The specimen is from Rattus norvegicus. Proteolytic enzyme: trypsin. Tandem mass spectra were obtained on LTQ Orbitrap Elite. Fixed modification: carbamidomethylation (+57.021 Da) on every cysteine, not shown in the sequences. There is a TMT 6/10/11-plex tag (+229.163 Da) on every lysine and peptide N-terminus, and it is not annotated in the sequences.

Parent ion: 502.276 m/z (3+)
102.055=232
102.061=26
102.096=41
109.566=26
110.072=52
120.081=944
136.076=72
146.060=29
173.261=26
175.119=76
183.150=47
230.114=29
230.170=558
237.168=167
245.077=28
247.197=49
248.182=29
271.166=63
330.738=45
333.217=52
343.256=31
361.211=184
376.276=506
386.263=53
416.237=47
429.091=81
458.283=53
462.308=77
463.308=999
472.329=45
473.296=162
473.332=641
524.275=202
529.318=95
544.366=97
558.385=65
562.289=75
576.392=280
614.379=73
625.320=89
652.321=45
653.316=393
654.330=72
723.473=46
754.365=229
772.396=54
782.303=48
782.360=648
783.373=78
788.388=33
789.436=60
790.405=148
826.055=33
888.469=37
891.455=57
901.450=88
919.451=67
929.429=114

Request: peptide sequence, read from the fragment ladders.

The precursor sits at m/z 502.276 with charge 3+, so the neutral mass is 1503.806 Da.

y fragments, read from the C-terminus, starting with one water and one proton (19.018):
y1 376.276: +357.258 = K(+229.16)
y2 463.308: +87.032 = S
y3 576.392: +113.084 = L/I
The whole peptide (MH+) lies 928.42 above the last y ion, matching a gap (residues unknown)

For the b series, read from the N-terminus and start from a proton (1.007):
b1 361.211: +360.204 = M with the terminal +229.16
b2 524.275: +163.064 = Y
b3 653.316: +129.041 = E
b4 782.360: +129.044 = E
b5 929.429: +147.069 = F
From: last b ion; to: whole peptide (MH+ - H2O); difference: 557.37 = a gap (residues unknown)

The matched peptide reads MYEEFLSK and has a calculated mass of 1503.805 Da. These steps cannot tell L from I.

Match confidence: confident
Interpreted peaks: 102.055 is Imm-E; 120.081 is Imm-F; 136.076 is Imm-Y; 230.170 is cleaved tag; 333.217 is a1+; 361.211 is b1+; 376.276 is y1+; 463.308 is y2+; 524.275 is b2+; 558.385 is y3-H2O+; 576.392 is y3+; 625.320 is a3+; 653.316 is b3+; 754.365 is a4+; 782.360 is b4+; 929.429 is b5+